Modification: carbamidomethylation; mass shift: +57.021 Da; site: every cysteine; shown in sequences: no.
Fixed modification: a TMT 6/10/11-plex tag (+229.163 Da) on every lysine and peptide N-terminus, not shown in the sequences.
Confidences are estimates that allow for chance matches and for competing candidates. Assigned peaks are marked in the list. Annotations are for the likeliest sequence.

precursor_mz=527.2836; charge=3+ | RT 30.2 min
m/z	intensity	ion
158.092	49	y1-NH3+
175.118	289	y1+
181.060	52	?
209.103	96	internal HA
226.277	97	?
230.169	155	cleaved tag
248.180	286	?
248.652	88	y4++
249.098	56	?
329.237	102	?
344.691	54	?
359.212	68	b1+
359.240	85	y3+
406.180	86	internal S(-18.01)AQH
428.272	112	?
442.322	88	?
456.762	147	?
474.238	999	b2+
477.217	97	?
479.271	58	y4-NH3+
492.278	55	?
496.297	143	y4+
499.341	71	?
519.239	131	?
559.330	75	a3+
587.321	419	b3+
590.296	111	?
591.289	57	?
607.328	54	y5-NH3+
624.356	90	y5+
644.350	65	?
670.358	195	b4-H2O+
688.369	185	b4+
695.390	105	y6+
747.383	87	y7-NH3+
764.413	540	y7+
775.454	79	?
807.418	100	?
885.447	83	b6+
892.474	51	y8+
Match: EDITQS(-18.01)AQHALR
Posterior probability: 0.90
Other possibilities: nothing close
Mods: dehydration on S6
Formula: C64[13C]4H111N20[15N]O22
Calculated monoisotopic mass: 1578.8317 Da
Precursor mass error: -1.7 ppm
Share of listed intensity explained: 69%
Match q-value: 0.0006
Source protein: Interleukin enhancer-binding factor 3 (ILF3, Q12906)
Protein positions: 312-323
Neutral mass: 1578.829 Da

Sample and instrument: The material is from Homo sapiens. Sample details: strain: SaOS-2; material: osteosarcoma cells; tmt mix: MST4 overexpression and empty vector control, three replicates each. The peptides come from proteins digested with trypsin. Acquisition details: instrument Orbitrap Fusion, fragmentation HCD.